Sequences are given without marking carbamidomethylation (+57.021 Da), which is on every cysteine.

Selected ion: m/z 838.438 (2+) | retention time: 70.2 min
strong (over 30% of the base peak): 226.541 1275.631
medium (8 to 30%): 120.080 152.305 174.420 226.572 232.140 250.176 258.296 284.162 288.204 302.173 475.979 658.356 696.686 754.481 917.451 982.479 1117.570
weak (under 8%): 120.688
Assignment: TSLVGTSICVPITDGR, fairly confident
Modified residues: only the fixed ones
Monoisotopic mass: 1674.8611 Da
Bonds covered: 6 of 15
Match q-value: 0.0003
Identified fragments: 1275.63 y12 | 658.36 y6 | 284.16 b3-H2O | 232.14 y2 | 917.45 y8 | 1117.57 y10 | 302.17 b3

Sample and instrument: Species of origin: Fomitopsis pinicola. Proteins were subjected to digestion with trypsin. Measurements were performed with Orbitrap Exploris 480 as the instrument.